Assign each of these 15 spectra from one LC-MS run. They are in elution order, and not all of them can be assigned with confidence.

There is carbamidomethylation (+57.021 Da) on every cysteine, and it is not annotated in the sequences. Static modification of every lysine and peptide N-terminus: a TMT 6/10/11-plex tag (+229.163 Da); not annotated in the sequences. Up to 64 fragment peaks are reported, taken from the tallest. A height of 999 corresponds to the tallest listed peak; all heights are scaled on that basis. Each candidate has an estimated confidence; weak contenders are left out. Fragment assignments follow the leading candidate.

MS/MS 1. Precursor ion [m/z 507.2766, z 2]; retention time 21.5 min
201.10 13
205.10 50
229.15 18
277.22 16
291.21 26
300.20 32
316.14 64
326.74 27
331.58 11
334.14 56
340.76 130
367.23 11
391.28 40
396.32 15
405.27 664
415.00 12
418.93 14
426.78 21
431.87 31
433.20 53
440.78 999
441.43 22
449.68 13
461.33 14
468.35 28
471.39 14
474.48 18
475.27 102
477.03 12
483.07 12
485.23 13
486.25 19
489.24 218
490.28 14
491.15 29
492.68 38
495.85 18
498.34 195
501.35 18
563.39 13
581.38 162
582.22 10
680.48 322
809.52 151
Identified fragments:
  205.10 y2 +AD
  334.14 y3 +E
  433.20 y4 +V
  468.35 b2 +HT
  581.38 b3 +L
  680.48 b4 +V
  340.76 b4^2+
  809.52 b5 +E
  405.27 b5^2+
  440.78 b6^2+ +A
  316.14 y3-18
  498.34 parent-18^2+
  582.22 b3 M+1
ID: HTLVEAD, almost certain, 99%
Share of listed intensity explained: 77%
Specificity: one end was not made by the enzyme
Residues whose order the peaks leave open: H1-T2

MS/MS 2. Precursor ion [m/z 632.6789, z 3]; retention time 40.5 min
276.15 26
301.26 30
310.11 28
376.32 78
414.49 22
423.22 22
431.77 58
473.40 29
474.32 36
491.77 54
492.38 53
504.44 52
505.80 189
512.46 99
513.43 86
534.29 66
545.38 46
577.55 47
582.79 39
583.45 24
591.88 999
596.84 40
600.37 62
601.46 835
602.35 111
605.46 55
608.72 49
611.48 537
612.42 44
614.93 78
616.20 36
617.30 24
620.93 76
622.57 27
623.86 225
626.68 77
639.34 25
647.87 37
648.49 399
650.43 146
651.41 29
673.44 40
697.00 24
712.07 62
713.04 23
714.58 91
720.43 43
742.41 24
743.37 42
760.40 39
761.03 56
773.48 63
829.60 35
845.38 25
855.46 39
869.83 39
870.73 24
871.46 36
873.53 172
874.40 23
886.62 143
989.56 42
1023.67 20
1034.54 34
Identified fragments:
  376.32 y1 +K
  504.44 y2 +Q
  601.46 y3 +P
  714.58 y4 +I
  829.60 y5 +D
  886.62 y6 +G
  1023.67 y7 +H
  512.46 y7^2+
  712.07 y11^2+
  474.32 b2 +Q(deam)D
  545.38 b3 +A
  673.44 b4 +Q
  760.40 b5 +S
  873.53 b6 +L
  505.80 b7^2+ +H
  534.29 b8^2+ +G
  591.88 b9^2+ +D
  648.49 b10^2+ +I
  697.00 b11^2+ +P
  742.41 b5-18
  743.37 b5-17
  855.46 b6-18
  602.35 y3 M+1
  874.40 b6 M+1
ID: Q(deam)DAQSLHGDIPQK, highly likely, 90%; QDAQ(deam)SLHGDIPQK, less likely, 5%
Positional isomers that this scan does not fully resolve.
Share of listed intensity explained: 60%
Residues whose order the peaks leave open: Q1-D2

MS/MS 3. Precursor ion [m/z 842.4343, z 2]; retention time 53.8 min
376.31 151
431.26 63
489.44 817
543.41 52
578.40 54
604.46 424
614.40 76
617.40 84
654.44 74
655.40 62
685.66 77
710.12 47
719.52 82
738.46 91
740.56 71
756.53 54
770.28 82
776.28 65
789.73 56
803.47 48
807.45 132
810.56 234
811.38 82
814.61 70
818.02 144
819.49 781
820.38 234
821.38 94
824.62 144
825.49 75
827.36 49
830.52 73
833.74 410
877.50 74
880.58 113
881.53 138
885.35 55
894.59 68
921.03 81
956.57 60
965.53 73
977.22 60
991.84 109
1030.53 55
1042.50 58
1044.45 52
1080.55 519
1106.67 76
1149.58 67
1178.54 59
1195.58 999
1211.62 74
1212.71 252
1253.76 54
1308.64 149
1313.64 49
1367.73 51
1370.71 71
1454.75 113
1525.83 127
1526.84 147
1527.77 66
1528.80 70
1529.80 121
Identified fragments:
  376.31 y1 +K
  489.44 y2 +I
  604.46 y3 +D
  719.52 y4 +D
  1106.67 y8
  1253.76 y9 +F
  1367.73 y10 +N
  431.26 b2 +SN
  578.40 b3 +F
  807.45 b5 +S(fo)N
  894.59 b6 +S
  965.53 b7 +A
  1080.55 b8 +D
  1195.58 b9 +D
  1308.64 b10 +I
  1178.54 b9-17
  833.74 parent-18^2+
ID: SNFS(fo)NSADDIK, highly likely, 90%
Share of listed intensity explained: 46%
Residues whose order the peaks leave open: S4-N5

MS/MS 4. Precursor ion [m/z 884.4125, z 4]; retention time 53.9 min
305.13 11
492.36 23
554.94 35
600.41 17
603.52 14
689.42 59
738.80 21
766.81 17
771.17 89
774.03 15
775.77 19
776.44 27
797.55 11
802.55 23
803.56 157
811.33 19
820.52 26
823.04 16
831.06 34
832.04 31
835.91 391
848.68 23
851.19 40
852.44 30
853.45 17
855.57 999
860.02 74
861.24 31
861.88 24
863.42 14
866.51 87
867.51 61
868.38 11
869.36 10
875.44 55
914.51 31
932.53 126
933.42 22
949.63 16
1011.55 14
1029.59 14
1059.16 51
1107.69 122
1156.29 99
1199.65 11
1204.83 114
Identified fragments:
  831.06 y13^2+
  1059.16 y17^2+
  1107.69 y18^2+ +P
  738.80 y18^3+
  1156.29 y19^2+ +P
  771.17 y19^3+
  1204.83 y20^2+ +P
  803.56 y20^3+
  835.91 y21^3+ +P
  689.42 b4
  776.44 b5 +S
  932.53 b7-98
  933.42 b7-98 M+1
ID: CEAVSSS(ph)PPPPPCAQNPLHPSPSHSACK, more likely than not, 80%; CEAVSS(ph)SPPPPPCAQNPLHPSPSHSACK, less likely, 5%
Positional isomers that this scan does not fully resolve.

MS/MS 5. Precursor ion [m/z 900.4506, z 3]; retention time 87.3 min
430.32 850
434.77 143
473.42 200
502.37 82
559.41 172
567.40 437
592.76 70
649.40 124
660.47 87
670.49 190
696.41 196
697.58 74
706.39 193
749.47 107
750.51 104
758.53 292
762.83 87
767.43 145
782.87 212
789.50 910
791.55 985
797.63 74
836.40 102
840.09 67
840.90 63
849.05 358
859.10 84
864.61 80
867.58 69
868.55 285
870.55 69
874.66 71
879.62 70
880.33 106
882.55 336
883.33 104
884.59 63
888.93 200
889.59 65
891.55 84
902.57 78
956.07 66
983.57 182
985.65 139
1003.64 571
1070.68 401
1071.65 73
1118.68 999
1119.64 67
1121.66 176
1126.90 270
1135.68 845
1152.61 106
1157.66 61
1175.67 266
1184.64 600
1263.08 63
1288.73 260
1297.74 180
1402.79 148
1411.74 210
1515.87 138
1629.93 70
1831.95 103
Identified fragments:
  430.32 y4
  567.40 y5 +H
  696.41 y6 +E
  767.43 y7 +A
  868.55 y8 +T
  434.77 y8^2+
  983.57 y9 +D
  1070.68 y10 +S
  1184.64 y11 +N
  592.76 y11^2+
  1297.74 y12 +L
  649.40 y12^2+
  1411.74 y13 +N
  706.39 y13^2+
  762.83 y14^2+ +I
  791.55 y15^2+ +G
  849.05 y16^2+ +N(deam)
  956.07 y18^2+ +IT
  559.41 b3 +SLE
  660.47 b4 +T
  789.50 b5 +E
  902.57 b6 +I
  1003.64 b7 +T
  502.37 b7^2+
  1118.68 b8 +N(deam)
  1175.67 b9 +G
  1288.73 b10 +I
  1402.79 b11 +N
  1515.87 b12 +L
  758.53 b12^2+
  1629.93 b13 +N
  859.10 b14^2+ +S
  1831.95 b15 +D
  1263.08 b22^2+
  840.09 y16-18^2+
  884.59 b6-18
  985.65 b7-18
  1157.66 b9-18
  874.66 a6
  749.47 y7-18 or b12-18^2+
  1135.68 y21^2+ or b19^2+
  697.58 y6 M+1
  1071.65 y10 M+1
  1119.64 b8 M+1
ID: SLETEITN(deam)GINLNSDTAEHPGTR, almost certain, 99%
Share of listed intensity explained: 81%
Residues whose order the peaks leave open: S1-E3, P20-T22

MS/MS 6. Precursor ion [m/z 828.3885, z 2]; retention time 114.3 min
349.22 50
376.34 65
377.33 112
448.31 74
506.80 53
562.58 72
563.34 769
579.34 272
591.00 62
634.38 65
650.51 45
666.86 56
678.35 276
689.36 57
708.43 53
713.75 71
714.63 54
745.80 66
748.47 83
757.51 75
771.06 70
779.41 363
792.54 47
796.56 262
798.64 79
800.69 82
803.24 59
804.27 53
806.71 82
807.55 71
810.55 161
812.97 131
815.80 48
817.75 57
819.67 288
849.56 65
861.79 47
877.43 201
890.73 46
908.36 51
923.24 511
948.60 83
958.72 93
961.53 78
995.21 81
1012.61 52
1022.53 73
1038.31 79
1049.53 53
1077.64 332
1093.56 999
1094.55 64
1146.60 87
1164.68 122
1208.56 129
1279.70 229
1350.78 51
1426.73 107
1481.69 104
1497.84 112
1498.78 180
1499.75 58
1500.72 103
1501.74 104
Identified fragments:
  579.34 y4
  708.43 y5 +E
  779.41 y6 +A
  908.36 y7 +E
  1022.53 y8 +N
  1093.56 y9 +A
  1208.56 y10 +D
  1279.70 y11 +A
  377.33 b1 +F
  448.31 b2 +A
  563.34 b3 +D
  634.38 b4 +A
  748.47 b5 +N
  877.43 b6 +E
  948.60 b7 +A
  1077.64 b8 +E
  1164.68 b9 +S
  1350.78 b10 +W
  1481.69 b11 +M
  1146.60 b9-18
  349.22 a1
  849.56 a6
  1049.53 a8
  819.67 parent-18^2+
  1094.55 y9 M+1
ID: FADANEAESWMR, almost certain, 99%
Share of listed intensity explained: 56%
Specificity: one end was not made by the enzyme
Residues whose order the peaks leave open: none

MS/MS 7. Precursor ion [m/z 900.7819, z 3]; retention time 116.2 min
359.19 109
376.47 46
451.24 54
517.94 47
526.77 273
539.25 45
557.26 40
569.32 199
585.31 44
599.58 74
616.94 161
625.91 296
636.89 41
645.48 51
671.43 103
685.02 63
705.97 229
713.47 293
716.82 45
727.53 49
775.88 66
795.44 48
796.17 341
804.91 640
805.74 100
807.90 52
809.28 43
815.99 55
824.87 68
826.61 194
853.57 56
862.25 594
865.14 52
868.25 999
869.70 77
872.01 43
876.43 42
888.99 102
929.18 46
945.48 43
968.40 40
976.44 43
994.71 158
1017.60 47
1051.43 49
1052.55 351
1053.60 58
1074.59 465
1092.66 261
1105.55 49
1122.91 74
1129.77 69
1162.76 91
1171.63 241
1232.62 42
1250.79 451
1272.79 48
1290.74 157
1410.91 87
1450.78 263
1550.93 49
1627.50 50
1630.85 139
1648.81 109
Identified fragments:
  359.19 y3 +PSR
  569.32 y5 +PL
  713.47 y7 +GS
  826.61 y8 +L
  1052.55 y10 +PE
  526.77 y10^2+
  1250.79 y12 +PT
  625.91 y12^2+
  1410.91 y13 +C
  705.97 y13^2+
  804.91 y15^2+ +PT
  599.58 b3 +QLQ
  727.53 b4 +Q
  1092.66 b7 +S(ph)PT
  1290.74 b9 +PT
  1450.78 b10 +C
  1648.81 b12 +PT
  616.94 y12-18^2+
  796.17 y15-18^2+
  876.43 b5-18
  1074.59 b7-18
  1272.79 b9-18
  1550.93 b12-98
  1630.85 b12-18
  775.88 b12-98^2+
  815.99 b12-18^2+
  888.99 b14-98^2+
  929.18 b14-18^2+
  945.48 b15-98^2+
  1017.60 b17-98^2+
  1162.76 b19-18^2+
  994.71 b15^2+ or b7-98
  1171.63 b8-18 or b19^2+
  868.25 parent-98^3+
  1053.60 y10 M+1
ID: QLQQS(ph)PTPTCPTPELGSPLPSR, highly likely, 95%
Share of listed intensity explained: 77%
Residues whose order the peaks leave open: Q1-Q3, S5-T7, P8-T9, P11-T12, P13-E14, G16-S17, P18-L19, P20-R22

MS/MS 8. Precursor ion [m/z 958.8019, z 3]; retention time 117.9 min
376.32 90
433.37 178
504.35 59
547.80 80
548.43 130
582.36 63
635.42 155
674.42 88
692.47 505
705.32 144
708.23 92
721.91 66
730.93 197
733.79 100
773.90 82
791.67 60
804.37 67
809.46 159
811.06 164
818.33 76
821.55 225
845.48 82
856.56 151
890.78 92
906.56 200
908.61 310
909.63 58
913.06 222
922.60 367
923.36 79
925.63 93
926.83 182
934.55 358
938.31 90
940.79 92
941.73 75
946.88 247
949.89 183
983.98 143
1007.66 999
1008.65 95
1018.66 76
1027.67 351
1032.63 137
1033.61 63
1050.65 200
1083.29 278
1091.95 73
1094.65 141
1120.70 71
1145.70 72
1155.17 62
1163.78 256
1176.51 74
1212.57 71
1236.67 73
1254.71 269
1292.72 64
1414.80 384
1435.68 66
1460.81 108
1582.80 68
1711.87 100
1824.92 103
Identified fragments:
  376.32 y1 +K
  433.37 y2 +G
  548.43 y3 +N(deam)
  635.42 y4 +S
  692.47 y5 +G
  821.55 y6 +E
  922.60 y7 +T
  1050.65 y8 +Q
  1163.78 y9 +L
  582.36 y9^2+
  1292.72 y10 +E
  1460.81 y12 +PA
  730.93 y12^2+
  811.06 y13^2+ +C
  934.55 y15^2+ +SC
  983.98 y16^2+ +V
  809.46 b5
  908.61 b6 +V
  1007.66 b7 +V
  504.35 b7^2+
  1094.65 b8 +S
  1254.71 b9 +C
  1414.80 b10 +C
  1582.80 b12 +PA
  1711.87 b13 +E
  856.56 b13^2+
  1824.92 b14 +L
  913.06 b14^2+
  1027.67 b16^2+ +QT
  1120.70 b18^2+ +EG
  674.42 y5-18
  1032.63 y8-18
  1145.70 y9-18
  721.91 y12-18^2+
  925.63 y15-18^2+
  1236.67 b9-18
  1018.66 b16-18^2+
  1083.29 b17-18^2+
  1155.17 b19-18^2+
  1212.57 b20-18^2+
  909.63 b6 M+1
  1008.65 b7 M+1
ID: EFTTTVVSCCPAELQTEGSN(deam)GK, almost certain, 99%
Share of listed intensity explained: 77%
Residues whose order the peaks leave open: E1-T5, P11-A12

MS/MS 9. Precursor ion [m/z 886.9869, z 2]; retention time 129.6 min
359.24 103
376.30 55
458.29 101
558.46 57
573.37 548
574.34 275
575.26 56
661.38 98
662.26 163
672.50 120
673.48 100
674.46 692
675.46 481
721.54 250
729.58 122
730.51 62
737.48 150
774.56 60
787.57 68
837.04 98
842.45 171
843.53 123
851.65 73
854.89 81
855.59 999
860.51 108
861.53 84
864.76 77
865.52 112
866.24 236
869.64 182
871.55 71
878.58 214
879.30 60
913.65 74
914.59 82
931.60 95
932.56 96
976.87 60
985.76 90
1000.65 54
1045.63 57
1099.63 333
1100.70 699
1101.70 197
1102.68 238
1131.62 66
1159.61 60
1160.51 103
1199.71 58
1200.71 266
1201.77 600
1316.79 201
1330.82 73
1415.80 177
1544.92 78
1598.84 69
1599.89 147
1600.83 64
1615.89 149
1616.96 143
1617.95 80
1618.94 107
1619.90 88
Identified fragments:
  674.46 y6
  860.51 y8 +AD
  931.60 y9 +A
  1200.71 y12 +VGL
  359.24 b1 +E
  458.29 b2 +V
  573.37 b3 +D
  672.50 b4 +V
  729.58 b5 +G
  913.65 b7 +LA
  1099.63 b9 +AD
  1598.84 b14
  558.46 y5-17
  914.59 y9-17
  842.45 b6 or y8-18
  574.34 b3 M+1
  730.51 b5 M+1
ID: EVDVGLAADVGTLQ(deam)R, more likely than not, 65%

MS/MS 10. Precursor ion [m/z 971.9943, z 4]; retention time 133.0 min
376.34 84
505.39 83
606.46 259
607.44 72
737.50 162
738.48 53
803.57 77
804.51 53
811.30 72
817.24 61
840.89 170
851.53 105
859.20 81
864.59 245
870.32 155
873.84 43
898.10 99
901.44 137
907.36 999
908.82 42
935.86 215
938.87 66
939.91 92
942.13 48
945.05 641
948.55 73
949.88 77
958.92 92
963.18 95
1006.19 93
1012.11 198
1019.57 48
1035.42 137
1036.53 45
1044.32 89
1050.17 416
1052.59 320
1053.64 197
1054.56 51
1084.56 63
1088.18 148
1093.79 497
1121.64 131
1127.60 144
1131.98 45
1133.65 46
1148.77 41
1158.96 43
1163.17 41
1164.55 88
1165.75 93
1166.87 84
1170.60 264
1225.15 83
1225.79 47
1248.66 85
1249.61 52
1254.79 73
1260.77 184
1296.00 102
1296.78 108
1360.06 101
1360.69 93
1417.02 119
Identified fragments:
  376.34 y1 +K
  505.39 y2 +E
  606.46 y3 +T
  737.50 y4 +M
  851.53 y5 +N
  1052.59 y7 +SN
  1165.75 y8 +I
  908.82 y15^2+
  803.57 b5
  1019.57 b7 +SE
  1133.65 b8 +N
  1248.66 b9 +N(deam)
  1131.98 b20^2+
  1296.00 b24^2+
  1360.06 b25^2+ +Q
  948.55 y6-17
  1148.77 y8-17
  607.44 y3 M+1
  738.48 y4 M+1
  1053.64 y7 M+1
  1166.87 y8 M+1
  1249.61 b9 M+1
ID: TACIQSENN(deam)GAALLSAHVGHSVAAQISNNMTEK isolated at M+2, more likely than not, 70%; TACIQSENNGAALLSAHVGHSVAAQISN(deam)NMTEK isolated at M+2, less likely, 10%

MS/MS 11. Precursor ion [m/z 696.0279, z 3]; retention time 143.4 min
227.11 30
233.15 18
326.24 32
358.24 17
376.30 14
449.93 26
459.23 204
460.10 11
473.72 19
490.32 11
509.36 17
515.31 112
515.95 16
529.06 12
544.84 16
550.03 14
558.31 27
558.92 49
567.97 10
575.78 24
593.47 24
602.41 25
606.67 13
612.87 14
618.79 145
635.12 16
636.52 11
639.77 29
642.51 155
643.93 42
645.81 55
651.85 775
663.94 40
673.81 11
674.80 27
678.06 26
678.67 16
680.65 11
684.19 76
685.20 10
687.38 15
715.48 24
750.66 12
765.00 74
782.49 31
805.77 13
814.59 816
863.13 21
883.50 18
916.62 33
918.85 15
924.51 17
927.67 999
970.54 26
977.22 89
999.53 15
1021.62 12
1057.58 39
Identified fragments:
  459.23 y4
  558.31 y5 +V
  782.49 y7 +SH
  883.50 y8 +T
  970.54 y9 +S
  1057.58 y10 +S
  602.41 b3 +CVL
  715.48 b4 +L
  916.62 b6 +SN
  515.31 b7^2+ +L
  558.92 b8^2+ +S
  765.00 b12^2+
  814.59 b13^2+ +V
  863.13 b14^2+ +P
  927.67 b15^2+ +E
  977.22 b16^2+ +V
  593.47 b9-18^2+
  643.93 b10-18^2+
  460.10 y4 M+1
ID: CVLLSNLSSTSHVPEVD, almost certain, 99%
Share of listed intensity explained: 60%
Specificity: one end was not made by the enzyme
Residues whose order the peaks leave open: C1-L3, S5-N6, S11-H12

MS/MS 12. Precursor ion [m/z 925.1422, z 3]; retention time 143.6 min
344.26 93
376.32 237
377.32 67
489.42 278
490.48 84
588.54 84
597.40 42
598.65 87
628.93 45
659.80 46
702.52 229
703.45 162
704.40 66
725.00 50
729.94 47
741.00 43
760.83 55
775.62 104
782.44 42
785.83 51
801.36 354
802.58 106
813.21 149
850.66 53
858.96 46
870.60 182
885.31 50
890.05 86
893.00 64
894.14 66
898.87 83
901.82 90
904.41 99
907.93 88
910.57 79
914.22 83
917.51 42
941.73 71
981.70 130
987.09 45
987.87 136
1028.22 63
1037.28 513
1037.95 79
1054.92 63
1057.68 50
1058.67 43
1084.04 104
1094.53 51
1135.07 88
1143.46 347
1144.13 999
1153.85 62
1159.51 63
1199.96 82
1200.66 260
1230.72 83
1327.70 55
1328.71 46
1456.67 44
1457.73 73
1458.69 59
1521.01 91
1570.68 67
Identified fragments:
  376.32 y1 +K
  489.42 y2 +L
  588.54 y3 +V
  702.52 y4 +N
  801.36 y5 +V
  1057.68 y7 +QQ
  344.26 b1 +N
  597.40 b4 +PGV
  628.93 b11^2+
  1327.70 b12 +A
  1456.67 b13 +E
  858.96 b15^2+ +LM(ox)
  987.09 b17^2+ +QQ
  1143.46 b20^2+ +VNV
  1199.96 b21^2+ +L
  907.93 y14-18^2+
  914.22 b16-18^2+
  377.32 y1 M+1
  490.48 y2 M+1
  1058.67 y7 M+1
  1328.71 b12 M+1
ID: NPGVGN(deam)GDDEAAELM(ox)QQVNVLK, highly likely, 90%
Share of listed intensity explained: 33%
Residues whose order the peaks leave open: P2-V4, G5-A11, L14-M15

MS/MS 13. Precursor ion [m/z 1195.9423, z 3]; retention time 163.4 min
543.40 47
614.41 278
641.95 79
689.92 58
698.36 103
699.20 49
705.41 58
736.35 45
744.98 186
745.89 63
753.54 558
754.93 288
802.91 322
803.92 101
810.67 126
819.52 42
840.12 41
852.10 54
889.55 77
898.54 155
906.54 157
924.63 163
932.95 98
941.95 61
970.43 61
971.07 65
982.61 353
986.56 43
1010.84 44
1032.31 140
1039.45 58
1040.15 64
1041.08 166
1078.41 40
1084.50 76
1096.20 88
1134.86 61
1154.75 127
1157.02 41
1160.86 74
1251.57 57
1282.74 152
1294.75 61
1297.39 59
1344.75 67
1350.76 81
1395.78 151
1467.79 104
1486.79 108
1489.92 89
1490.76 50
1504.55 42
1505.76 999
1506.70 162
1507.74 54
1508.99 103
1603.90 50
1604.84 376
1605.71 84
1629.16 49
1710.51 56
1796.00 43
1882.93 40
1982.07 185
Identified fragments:
  705.41 y5
  819.52 y6 +N
  906.54 y7 +S
  1294.75 y10 +CDI
  1505.76 y12 +PN
  753.54 y12^2+
  1604.84 y13 +V
  802.91 y13^2+
  1039.45 y18^2+
  1096.20 y19^2+ +L
  1486.79 y27^2+
  543.40 b3 +AEL
  614.41 b4 +A
  810.67 b6 +PV
  1154.75 b9 +NTE
  1282.74 b11 +GA
  1395.78 b12 +L
  698.36 b12^2+
  1508.99 b13 +L
  754.93 b13^2+
  1796.00 b16 +DN(deam)G
  898.54 b16^2+
  1882.93 b17 +S
  941.95 b17^2+
  1982.07 b18 +V
  1041.08 b19^2+ +V
  932.95 b17-18^2+
  1032.31 b19-18^2+
  924.63 y16^2+ or b7
  1506.70 y12 M+1
  1605.71 y13 M+1
ID: AELAPVNTEGALLDN(deam)GSVVPNCDISNGGSQK, highly likely, 90%
Share of listed intensity explained: 69%
Residues whose order the peaks leave open: A1-L3, P5-V6, N7-E9, G10-A11, D14-G16, P20-N21, C22-I24, G27-K31

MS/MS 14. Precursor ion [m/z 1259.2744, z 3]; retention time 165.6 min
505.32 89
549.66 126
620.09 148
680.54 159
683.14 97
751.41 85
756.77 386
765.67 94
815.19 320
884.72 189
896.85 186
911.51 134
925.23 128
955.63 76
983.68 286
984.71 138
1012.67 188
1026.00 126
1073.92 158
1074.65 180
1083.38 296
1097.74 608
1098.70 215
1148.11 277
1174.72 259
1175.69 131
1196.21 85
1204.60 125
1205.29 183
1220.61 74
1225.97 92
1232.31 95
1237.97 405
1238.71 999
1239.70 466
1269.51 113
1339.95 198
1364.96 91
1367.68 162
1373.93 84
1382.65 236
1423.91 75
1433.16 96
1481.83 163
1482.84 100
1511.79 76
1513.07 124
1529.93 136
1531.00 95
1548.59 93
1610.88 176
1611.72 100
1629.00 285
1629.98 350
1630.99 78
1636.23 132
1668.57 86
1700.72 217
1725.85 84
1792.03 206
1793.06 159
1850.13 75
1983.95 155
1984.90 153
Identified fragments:
  505.32 y2 +EK
  751.41 y4 +M(ox)V
  911.51 y5 +C
  1012.67 y6 +T
  1238.71 y8 +PE
  620.09 y8^2+
  1367.68 y9 +E
  1481.83 y10 +N
  1610.88 y11 +E
  1725.85 y12 +D
  1983.95 y15 +GSN
  1073.92 y16^2+ +Y
  1339.95 y21^2+
  1548.59 y25^2+
  680.54 b4
  884.72 b6 +GF
  983.68 b7 +V
  1629.98 b13
  1850.13 b15 +YG
  1026.00 b17^2+ +SN
  1148.11 b19^2+ +DE
  1205.29 b20^2+ +N
  1382.65 b23^2+ +EPE
  1433.16 b24^2+ +T
  1636.23 b27^2+ +CM(ox)V
  1220.61 y8-18
  1196.21 b20-18^2+
  1373.93 b23-18^2+
  984.71 b7 M+1
  1239.70 y8 M+1
  1482.84 y10 M+1
  1611.72 y11 M+1
  1630.99 b13 M+1
  1984.90 y15 M+1
ID: LTVHGFVN(deam)PTSFVYGSNDENEPETCM(ox)VEK, about even, 50%; LTVHGFVNPTSFVYGSN(deam)DENEPETCM(ox)VEK, less likely, 30%

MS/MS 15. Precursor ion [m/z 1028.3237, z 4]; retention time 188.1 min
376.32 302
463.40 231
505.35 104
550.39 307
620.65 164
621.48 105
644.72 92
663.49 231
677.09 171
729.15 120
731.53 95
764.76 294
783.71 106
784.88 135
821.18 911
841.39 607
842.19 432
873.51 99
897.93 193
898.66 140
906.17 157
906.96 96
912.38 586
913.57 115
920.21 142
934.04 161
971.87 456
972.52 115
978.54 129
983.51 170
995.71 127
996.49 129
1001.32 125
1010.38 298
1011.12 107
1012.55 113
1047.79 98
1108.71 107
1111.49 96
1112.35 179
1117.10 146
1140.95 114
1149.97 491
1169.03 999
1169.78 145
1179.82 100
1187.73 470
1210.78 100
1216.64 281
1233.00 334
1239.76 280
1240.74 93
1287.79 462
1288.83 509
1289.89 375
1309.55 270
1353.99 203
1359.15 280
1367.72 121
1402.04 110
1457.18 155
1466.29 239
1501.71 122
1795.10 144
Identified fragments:
  376.32 y1 +K
  463.40 y2 +S
  550.39 y3 +S
  663.49 y4 +L
  1108.71 y8
  729.15 b10^2+
  764.76 b11^2+ +A
  821.18 b12^2+ +L
  1047.79 b16^2+
  1112.35 b17^2+ +E
  1169.03 b18^2+ +L
  1309.55 b21^2+ +PAL
  1359.15 b22^2+ +V
  1466.29 b24^2+ +TI
  1501.71 b25^2+ +A
  1179.82 y9 or y30-18^3+
ID: LVIFPDHYEIALPNIEELPALVTIACDAVLSSK isolated at M+1, about even, 60%; LVIFPDHYEIALPN(deam)IEELPALVTIACDAVLSSK, less likely, 30%
A deamidated peptide is hard to tell from a heavier isotope of the unmodified one.

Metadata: The origin of the sample is Homo sapiens. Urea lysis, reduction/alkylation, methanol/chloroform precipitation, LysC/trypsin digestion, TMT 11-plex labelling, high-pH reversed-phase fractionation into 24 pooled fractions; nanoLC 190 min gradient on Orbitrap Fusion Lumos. Protein cleavage by trypsin. The fragmentation method was CID, and the measurements were made on Orbitrap Fusion Lumos. Fragment m/z values are accurate only to about 0.5.